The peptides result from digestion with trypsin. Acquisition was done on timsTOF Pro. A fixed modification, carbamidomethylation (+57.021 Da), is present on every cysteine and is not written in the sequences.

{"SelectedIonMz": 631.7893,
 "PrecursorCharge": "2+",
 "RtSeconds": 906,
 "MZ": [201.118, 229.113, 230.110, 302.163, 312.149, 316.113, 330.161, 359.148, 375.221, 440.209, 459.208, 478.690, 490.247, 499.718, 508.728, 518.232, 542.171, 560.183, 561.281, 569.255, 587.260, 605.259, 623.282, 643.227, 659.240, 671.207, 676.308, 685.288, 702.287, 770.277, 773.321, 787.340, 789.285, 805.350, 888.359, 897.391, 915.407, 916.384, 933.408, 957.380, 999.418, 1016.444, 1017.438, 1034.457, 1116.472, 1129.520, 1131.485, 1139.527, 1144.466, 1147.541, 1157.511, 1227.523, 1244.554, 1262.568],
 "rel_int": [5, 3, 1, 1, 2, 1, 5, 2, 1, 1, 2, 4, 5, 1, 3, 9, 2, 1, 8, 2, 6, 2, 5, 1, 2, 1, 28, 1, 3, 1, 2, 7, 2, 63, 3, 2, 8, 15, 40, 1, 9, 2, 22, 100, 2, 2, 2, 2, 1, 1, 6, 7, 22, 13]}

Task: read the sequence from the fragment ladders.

In neutral form, the 2+ precursor at m/z 631.7893 has a mass of 1261.564 Da.

y ladder from the C-terminus, baseline water + proton = 19.018:
y ion 375.221: +356.203 = a gap of unknown composition
y ion 490.247: +115.026 = D
y ion 561.281: +71.034 = A
y ion 676.308: +115.027 = D
y ion 805.350: +129.042 = E
y ion 933.408: +128.058 = Q
y ion 1034.457: +101.049 = T
y ion 1147.541: +113.084 = L/I
Spacing between the final y ion and MH+: 115.03 = D

Series: b; read from: N-terminus; start: a proton (1.007):
b2 229.113: +228.106 = a gap that may be D + L/I, or E + V, or M + P, or N + N (this step gives no order)
b3 330.161: +101.048 = T
b5 587.260: +257.099 = a gap that may be A + W, or C(+57.02) + P, or E + Q (this step gives no order)
b6 702.287: +115.027 = D
b7 773.321: +71.034 = A
b8 888.359: +115.038 = D
b10 1116.472: +228.113 = a gap that may be D + L/I, or E + V, or M + P (this step gives no order)
The whole peptide (MH+ - H2O) lies 128.09 above the last b ion, matching K

Result: DLTQEDAD(228.113 Da)K, incomplete where a mass is shown. Each L may be isoleucine.

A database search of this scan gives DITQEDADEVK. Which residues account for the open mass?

- EV: calculated 228.111, observed 228.113
Peptide mass: 1261.567 Da (calculated).

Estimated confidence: 0.99
Labelled peaks: a2 = 201.118, b2 = 229.113, internal-TQ = 230.110, a3 = 302.163, b3-H2O = 312.149, internal-EDA = 316.113, b3 = 330.161, y3 = 375.221, b4-H2O = 440.209, y4 = 490.247, y9-H2O++ = 508.728, y5 = 561.281, b5-H2O = 569.255, b5 = 587.260, parent-NH3++ = 623.282, y6 = 676.308, b6 = 702.287, b7 = 773.321, y7-H2O = 787.340, y7 = 805.350, b8 = 888.359, y8-H2O = 915.407, y8-NH3 = 916.384, y8 = 933.408, y9-H2O = 1016.444, y9-NH3 = 1017.438, y9 = 1034.457, b10 = 1116.472, y10-H2O = 1129.520, y10 = 1147.541, parent = 1262.568